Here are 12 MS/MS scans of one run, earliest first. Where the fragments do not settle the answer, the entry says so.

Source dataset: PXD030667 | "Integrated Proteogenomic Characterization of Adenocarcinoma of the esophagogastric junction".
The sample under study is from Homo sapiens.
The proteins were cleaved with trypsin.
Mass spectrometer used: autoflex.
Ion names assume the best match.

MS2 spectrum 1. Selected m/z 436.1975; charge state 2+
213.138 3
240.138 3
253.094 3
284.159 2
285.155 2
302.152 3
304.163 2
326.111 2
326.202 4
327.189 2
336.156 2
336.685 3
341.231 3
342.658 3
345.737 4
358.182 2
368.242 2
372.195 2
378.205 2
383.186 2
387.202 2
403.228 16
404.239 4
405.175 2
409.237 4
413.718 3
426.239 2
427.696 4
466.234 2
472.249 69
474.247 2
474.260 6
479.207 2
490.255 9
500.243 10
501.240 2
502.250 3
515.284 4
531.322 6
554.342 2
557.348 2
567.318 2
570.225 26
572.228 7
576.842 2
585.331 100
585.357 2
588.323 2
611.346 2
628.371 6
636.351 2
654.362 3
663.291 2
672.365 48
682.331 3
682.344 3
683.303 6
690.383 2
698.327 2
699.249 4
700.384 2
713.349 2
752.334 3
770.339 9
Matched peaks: b3-H2O 284.16 | y2 304.16 | y6-H3PO4^2 336.69 | y3 403.23 | y4-H3PO4 472.25 | y4 570.23 | y5-H3PO4 585.33 | y6-H3PO4 672.37 | y5 683.30 | y6-H2O 752.33 | y6 770.34
Interpretation: TSIS(ph)VER
Confidence in the match: 99%
Residues the ladder does not order: E6-R7

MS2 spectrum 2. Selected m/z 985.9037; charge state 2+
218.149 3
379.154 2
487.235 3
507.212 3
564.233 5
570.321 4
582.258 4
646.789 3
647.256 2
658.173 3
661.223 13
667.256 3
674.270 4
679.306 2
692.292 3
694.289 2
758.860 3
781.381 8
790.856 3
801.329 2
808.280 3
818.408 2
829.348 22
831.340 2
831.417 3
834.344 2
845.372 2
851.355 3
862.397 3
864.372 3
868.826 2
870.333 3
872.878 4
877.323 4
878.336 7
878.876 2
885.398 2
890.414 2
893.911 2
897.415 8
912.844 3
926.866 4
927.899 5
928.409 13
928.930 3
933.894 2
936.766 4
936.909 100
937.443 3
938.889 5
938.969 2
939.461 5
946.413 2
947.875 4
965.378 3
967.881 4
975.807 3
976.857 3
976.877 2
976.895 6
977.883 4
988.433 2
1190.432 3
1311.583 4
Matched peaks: y2 218.15 | y11-H2O^2 646.79 | b5 661.22 | b6-H3PO4 692.29 | y6 781.38 | y14-H3PO4^2 829.35 | b8-H3PO4 862.40 | b14-NH3^2 868.83 | b14^2 877.32 | y14^2 878.34 | b15^2 912.84 | p-H3PO4^2 936.91 | p-H2O^2 976.90 | b10 1190.43
Interpretation: SKS(ph)YDEGLDDYREDAK
Confidence in the match: 75%
Other possibilities: SKSY(ph)DEGLDDYREDAK (10%)
Same sequence; the site is what is uncertain.

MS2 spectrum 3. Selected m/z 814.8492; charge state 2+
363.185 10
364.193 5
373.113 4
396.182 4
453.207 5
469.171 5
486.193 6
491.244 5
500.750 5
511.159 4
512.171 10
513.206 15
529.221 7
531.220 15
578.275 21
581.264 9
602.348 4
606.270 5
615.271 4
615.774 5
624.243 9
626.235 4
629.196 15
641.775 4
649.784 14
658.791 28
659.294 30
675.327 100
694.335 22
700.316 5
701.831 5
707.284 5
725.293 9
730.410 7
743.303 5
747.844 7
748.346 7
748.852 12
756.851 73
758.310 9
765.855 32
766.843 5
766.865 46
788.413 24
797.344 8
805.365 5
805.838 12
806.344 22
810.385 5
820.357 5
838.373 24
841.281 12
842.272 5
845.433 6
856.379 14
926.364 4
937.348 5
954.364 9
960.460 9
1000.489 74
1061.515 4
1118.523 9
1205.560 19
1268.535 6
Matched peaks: y3 363.19 | b4 469.17 | y4 491.24 | y9^2 500.75 | int PSQTD 529.22 | b5-H3PO4 531.22 | y5 578.28 | y11-H3PO4^2 615.27 | y11-H3PO4^2 iso1 615.77 | b5 629.20 | y12-H3PO4^2 658.79 | y12-H3PO4^2 iso1 659.29 | y6 675.33 | b7-H3PO4 743.30 | y13^2 758.31 | p-H3PO4^2 765.86 | y7 788.41 | p-H2O^2 805.84 | p-NH3^2 806.34 | b7 841.28 | b8-H3PO4 856.38 | a8 926.36 | b8 954.36 | y9 1000.49
Interpretation: LTSS(ph)C(cam)PDLPSQTDK
Confidence in the match: 70%
Other possibilities: LTS(ph)SC(cam)PDLPSQTDK (25%)
Same sequence; the site is what is uncertain.

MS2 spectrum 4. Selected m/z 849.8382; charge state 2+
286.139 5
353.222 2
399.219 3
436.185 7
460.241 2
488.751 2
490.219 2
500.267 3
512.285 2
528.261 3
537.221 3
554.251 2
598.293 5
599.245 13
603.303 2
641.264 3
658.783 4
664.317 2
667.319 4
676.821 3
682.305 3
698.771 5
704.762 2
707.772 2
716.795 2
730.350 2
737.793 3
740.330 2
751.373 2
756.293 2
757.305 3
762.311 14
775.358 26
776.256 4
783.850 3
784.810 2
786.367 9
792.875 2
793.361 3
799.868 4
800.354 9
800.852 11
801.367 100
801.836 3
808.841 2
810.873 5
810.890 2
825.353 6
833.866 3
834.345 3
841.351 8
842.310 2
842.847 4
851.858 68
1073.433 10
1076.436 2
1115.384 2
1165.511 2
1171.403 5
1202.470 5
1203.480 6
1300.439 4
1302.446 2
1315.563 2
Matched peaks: b3 286.14 | b4 399.22 | y3 436.19 | a5 500.27 | b5 528.26 | y9-H3PO4^2 537.22 | y4 599.25 | y5 762.31 | p-H3PO4^2 800.85 | y9-H3PO4 1073.43 | b11-H3PO4 1165.51 | y9 1171.40 | y10-H3PO4 1202.47 | y10-H3PO4 iso1 1203.48 | y10 1300.44 | y11-H3PO4 1315.56
Interpretation: GEVLEGS(ph)NAYYC(cam)EK
Confidence in the match: 90%
Residues the ladder does not order: G1-V3, G6-A9, C12-K14

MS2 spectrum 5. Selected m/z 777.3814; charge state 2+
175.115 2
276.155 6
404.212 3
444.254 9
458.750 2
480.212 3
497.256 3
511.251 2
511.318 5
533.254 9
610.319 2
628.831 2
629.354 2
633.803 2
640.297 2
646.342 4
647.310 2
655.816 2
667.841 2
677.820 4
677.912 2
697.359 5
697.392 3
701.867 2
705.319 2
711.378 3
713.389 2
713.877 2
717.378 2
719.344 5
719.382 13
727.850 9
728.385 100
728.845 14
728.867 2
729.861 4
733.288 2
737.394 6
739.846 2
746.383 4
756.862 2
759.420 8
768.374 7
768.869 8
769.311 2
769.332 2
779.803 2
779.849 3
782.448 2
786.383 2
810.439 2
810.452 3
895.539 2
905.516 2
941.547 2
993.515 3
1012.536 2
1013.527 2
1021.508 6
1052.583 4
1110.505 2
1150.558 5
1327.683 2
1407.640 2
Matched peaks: y2 276.16 | y3 404.21 | b4 444.25 | b9^2 511.25 | y4 533.25 | b6-H2O 610.32 | y10^2 633.80 | y5 646.34 | b7-H3PO4 697.36 | p-H3PO4^2 728.39 | y6 759.42 | p-H2O^2 768.37 | p-NH3^2 768.87 | b8-H3PO4 810.45 | y9-H3PO4 1012.54 | b9 1021.51 | b10-H3PO4 1052.58 | y9 1110.51 | b10 1150.56 | b12 1407.64
Interpretation: SLSRPSS(ph)LIEQEK
Confidence in the match: 50%
Other possibilities: SLSRPS(ph)SLIEQEK (45%)
Same sequence; the site is what is uncertain.

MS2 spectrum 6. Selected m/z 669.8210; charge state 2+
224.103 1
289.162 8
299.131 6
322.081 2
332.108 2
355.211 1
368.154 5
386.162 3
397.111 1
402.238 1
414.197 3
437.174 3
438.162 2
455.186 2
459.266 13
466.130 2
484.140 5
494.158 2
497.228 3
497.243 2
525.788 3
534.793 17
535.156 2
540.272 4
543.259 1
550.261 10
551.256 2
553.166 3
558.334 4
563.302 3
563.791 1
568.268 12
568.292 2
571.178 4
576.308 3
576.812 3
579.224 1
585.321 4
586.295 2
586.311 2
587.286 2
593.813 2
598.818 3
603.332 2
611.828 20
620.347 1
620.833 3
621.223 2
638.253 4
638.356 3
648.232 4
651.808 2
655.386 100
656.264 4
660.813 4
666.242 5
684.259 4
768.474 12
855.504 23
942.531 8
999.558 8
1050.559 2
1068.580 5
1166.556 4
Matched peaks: y2 289.16 | b4-H3PO4 299.13 | b3-H2O 322.08 | b4 397.11 | y4 459.27 | b5-H2O 466.13 | b5 484.14 | y11-H3PO4^2 534.79 | b6-H2O 553.17 | y5 558.33 | b6 571.18 | y12-H3PO4^2 585.32 | p-H3PO4^2 620.83 | y6-NH3 638.36 | y6 655.39 | a7 656.26 | p-H2O^2 660.81 | b7 684.26 | y7 768.47 | y8 855.50 | y9 942.53 | y10 999.56 | y11-H3PO4 1068.58 | y11 1166.56
Interpretation: ATS(ph)GSSLPVGINR
Confidence in the match: 99%
Residues the ladder does not order: A1-T2, G10-I11, N12-R13

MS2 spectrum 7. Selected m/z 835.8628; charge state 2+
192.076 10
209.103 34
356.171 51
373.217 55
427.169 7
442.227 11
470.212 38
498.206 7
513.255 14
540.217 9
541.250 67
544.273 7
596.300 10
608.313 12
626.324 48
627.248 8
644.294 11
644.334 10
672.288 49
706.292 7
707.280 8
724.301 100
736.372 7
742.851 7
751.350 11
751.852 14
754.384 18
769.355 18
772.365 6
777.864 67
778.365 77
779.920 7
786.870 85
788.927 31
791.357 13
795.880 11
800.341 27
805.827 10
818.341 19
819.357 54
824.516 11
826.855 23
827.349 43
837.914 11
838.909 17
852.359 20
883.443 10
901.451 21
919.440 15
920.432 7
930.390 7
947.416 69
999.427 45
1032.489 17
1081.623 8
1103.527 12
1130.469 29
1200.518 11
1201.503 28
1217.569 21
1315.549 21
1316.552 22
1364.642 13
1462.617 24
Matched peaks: b2 209.10 | b3 356.17 | y3 373.22 | b4 470.21 | a5 513.26 | y4 540.22 | b5 541.25 | y6-H3PO4 626.32 | y5 627.25 | a6 644.29 | b6 672.29 | y6-H2O 706.29 | y6-NH3 707.28 | y6 724.30 | y13-H3PO4^2 751.35 | y13-H3PO4^2 iso1 751.85 | y7-H3PO4 754.38 | p-H3PO4^2 786.87 | y13^2 800.34 | b7 819.36 | p-H2O^2 826.86 | p-NH3^2 827.35 | y7 852.36 | y8-H3PO4 901.45 | b8-NH3 930.39 | b8 947.42 | y8 999.43 | y9-H3PO4 1032.49 | y10-H3PO4 1103.53 | y9 1130.47 | b11-H3PO4 1200.52 | y10 1201.50 | y11-H3PO4 1217.57 | y11 1315.55 | y11 iso1 1316.55 | y12-H3PO4 1364.64 | y12 1462.62
Interpretation: AHFNAMFQPSS(ph)PTR
Confidence in the match: 98%
Residues the ladder does not order: P12-R14

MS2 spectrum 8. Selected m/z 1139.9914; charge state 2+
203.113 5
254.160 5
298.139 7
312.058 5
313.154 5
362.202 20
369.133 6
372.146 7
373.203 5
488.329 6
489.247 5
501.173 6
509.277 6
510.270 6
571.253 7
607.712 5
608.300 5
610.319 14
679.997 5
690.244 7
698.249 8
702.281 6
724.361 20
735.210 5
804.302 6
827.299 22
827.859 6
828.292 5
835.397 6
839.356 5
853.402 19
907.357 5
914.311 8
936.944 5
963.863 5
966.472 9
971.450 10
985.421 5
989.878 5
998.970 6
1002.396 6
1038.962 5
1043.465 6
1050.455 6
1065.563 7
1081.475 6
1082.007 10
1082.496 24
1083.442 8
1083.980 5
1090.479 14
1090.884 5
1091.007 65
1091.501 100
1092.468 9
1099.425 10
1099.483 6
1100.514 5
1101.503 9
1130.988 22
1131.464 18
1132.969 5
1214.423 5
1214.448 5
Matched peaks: y3 362.20 | y4 509.28 | b11^2 607.71 | y5 610.32 | b6 698.25 | y6 724.36 | b7 827.30 | y7-H2O 835.40 | y7 853.40 | b8 914.31 | y8 966.47 | y9 1065.56 | p-H3PO4^2 1091.01 | p-H3PO4^2 iso1 1091.50 | b10 1099.43 | p-H2O^2 1130.99 | p-NH3^2 1131.46 | b11 1214.42
Interpretation: RSS(ph)SAEESGQDVLENTFSQK
Confidence in the match: 40%
Other possibilities: RSSS(ph)AEESGQDVLENTFSQK (30%); RS(ph)SSAEESGQDVLENTFSQK (30%)
Same sequence; the site is what is uncertain.

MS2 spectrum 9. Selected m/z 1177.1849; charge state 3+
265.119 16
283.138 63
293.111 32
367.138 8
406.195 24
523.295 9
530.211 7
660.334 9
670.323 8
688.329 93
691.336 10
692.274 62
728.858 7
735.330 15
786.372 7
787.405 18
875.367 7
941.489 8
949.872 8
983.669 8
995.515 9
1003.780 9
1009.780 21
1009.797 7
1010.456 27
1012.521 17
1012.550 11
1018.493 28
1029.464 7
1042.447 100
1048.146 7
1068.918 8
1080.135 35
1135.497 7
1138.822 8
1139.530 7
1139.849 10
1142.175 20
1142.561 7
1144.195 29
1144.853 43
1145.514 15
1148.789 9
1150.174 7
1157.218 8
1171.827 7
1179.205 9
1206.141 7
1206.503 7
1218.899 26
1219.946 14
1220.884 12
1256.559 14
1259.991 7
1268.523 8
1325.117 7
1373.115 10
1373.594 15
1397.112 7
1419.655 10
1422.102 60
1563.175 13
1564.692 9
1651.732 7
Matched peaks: a2 265.12 | int PGQ 283.14 | b2 293.11 | b3 406.20 | a6 660.33 | b6-H2O 670.32 | b6 688.33 | y7 787.41 | b9 995.52 | y10 1012.52 | y31-H3PO4^2 1651.73
Interpretation: EYIPGQPPLSQSSDSS(ph)PTRNS(ph)EPAGLETPEAK
Confidence in the match: 10%
Other possibilities: EYIPGQPPLSQSSDS(ph)S(ph)PTRNSEPAGLETPEAK (5%); EYIPGQPPLSQSS(ph)DSS(ph)PTRNSEPAGLETPEAK (5%); EYIPGQPPLS(ph)QSSDSS(ph)PTRNSEPAGLETPEAK (5%); none of these (75%)
Same sequence; the site is what is uncertain.

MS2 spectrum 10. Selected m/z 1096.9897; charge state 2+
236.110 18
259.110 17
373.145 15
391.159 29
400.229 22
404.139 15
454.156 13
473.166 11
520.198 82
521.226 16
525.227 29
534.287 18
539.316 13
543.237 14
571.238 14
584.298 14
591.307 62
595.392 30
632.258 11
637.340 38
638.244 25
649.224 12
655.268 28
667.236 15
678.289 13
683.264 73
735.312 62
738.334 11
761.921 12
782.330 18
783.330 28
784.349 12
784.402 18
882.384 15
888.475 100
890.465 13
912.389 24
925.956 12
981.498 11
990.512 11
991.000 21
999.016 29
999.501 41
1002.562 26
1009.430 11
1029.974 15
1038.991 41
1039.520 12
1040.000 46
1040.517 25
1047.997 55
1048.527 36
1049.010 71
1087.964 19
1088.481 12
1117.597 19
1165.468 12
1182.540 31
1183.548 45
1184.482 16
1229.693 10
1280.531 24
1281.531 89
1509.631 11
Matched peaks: y6 534.29 | b6-H3PO4 571.24 | y7 591.31 | y10 888.48 | y19-H3PO4^2 925.96 | p-H3PO4^2 1048.00 | p-H2O^2 1087.96 | p-NH3^2 1088.48 | y13 1229.69
Interpretation: EDS(ph)ASVKS(ph)LDLPSIGGSSVGK
Confidence in the match: 50%
Other possibilities: EDSAS(ph)VKS(ph)LDLPSIGGSSVGK (40%)
Same sequence; the site is what is uncertain.

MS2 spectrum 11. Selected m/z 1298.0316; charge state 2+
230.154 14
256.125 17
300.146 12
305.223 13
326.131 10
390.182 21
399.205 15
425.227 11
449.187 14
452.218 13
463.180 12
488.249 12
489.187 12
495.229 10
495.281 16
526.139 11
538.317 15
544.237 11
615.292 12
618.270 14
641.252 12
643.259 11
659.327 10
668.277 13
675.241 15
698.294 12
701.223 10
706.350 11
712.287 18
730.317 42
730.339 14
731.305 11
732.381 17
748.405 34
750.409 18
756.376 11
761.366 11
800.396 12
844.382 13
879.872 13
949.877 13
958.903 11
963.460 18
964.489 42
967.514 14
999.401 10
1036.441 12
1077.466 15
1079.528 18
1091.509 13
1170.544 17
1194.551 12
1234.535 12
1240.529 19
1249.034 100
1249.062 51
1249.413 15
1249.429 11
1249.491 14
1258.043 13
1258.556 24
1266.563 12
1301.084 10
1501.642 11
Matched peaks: b4 452.22 | int PSYD 463.18 | b5 615.29 | b6 730.32 | y8 748.41 | y10 964.49 | y11 1079.53 | y12 1194.55 | b10 1234.54 | p-H3PO4^2 1249.06
Interpretation: (pyro)-QRPSYDIFEDS(ph)DDSEPGGPPAPR
Confidence in the match: 90%
Residues the ladder does not order: Q1-S4, I7-D10, S14-E15, P16-R23

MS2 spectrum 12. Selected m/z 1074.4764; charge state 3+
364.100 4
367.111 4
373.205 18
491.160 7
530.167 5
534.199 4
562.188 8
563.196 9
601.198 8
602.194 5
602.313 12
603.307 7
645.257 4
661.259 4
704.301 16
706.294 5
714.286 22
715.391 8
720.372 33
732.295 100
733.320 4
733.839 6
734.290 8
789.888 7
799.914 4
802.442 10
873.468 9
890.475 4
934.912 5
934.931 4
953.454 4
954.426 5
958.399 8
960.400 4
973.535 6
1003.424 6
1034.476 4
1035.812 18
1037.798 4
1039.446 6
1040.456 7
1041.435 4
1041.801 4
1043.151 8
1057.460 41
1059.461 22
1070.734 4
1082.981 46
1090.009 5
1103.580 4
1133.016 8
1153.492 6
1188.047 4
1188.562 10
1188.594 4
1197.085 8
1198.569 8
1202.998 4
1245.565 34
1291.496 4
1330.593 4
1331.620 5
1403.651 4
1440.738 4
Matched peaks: y3 373.21 | b5 491.16 | a6 534.20 | b6 562.19 | b7-H2O 601.20 | y5 602.31 | a8 704.30 | b8-H2O 714.29 | y6 715.39 | y14^2 720.37 | b8 732.30 | y7 802.44 | y8 873.47 | b10 958.40 | y20^2 1034.48 | b11-H2O 1039.45 | b11-H2O iso1 1040.46 | p-H3PO4^3 1041.80 | b11 1057.46 | y21^2 1082.98 | y23-H2O^2 1188.05 | y11 1188.59 | y24^2 1245.57
Interpretation: SC(cam)DGAAGLPEVPAESSSS(ph)PPGSEVASLTQPEK
Confidence in the match: 55%
Other possibilities: SC(cam)DGAAGLPEVPAESSS(ph)SPPGSEVASLTQPEK (15%); SC(cam)DGAAGLPEVPAESS(ph)SSPPGSEVASLTQPEK (10%); SC(cam)DGAAGLPEVPAES(ph)SSSPPGSEVASLTQPEK (10%)
Same sequence; the site is what is uncertain.